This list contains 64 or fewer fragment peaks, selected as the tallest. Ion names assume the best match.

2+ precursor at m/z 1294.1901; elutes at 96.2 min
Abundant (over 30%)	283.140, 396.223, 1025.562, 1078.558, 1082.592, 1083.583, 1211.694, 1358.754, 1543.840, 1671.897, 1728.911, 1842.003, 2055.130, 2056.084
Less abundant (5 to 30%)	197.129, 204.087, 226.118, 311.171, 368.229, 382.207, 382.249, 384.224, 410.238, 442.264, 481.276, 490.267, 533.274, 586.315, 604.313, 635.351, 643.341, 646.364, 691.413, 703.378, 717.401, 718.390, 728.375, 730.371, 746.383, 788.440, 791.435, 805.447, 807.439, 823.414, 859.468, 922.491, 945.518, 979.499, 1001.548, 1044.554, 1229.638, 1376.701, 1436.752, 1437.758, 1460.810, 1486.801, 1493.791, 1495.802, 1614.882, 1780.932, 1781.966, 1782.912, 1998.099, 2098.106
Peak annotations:
mz,ion
490.267,y(5)
646.364,y(6) +R
717.401,y(7) +A
788.440,y(8) +A
1001.548,y(11) +GGV
1211.694,y(13) +PL
1358.754,y(14) +F
1486.801,y(15) +Q
1543.840,y(16) +G
1614.882,y(17) +A
1671.897,y(18) +G
1728.911,y(19) +G
1842.003,y(20) +L
1998.099,y(22) +GV
2055.130,y(23) +G
533.274,b(6)
746.383,b(9) +GGV
859.468,b(10) +L
1044.554,b(13) +GGA
1229.638,b(15) +GQ
1376.701,b(16) +F
2098.106,b(24)
728.375,b(9)-18
1781.966,b(21)-18
1782.912,b(21)-17
718.390,a(9)
Ranking: {"YGAAGLGGVLGGAGQFPLGGVAARPGFGL": "near certain, 99%"}
PTMs: none
Elemental formula: C119H183N33O32
Monoisotopic mass: 2586.3707 Da
Precursor mass error: -1.9 ppm
Intensity explained: 52%
Bond coverage: 15 of 28
Protein: Elastin (ELN, P15502)
Position in protein: 739-767
Species: Homo sapiens
Stretches of unproven order: Y1-L6, G8-V9, P17-L18, G19-V21, P25-L29

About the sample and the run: Sample from Homo sapiens. Experimental condition: material: lung tissue; clinical group: lung adenocarcinoma tumor; method: nanoLC-MS/MS, Q Exactive Plus, data-dependent, label-free. Fragmentation: HCD.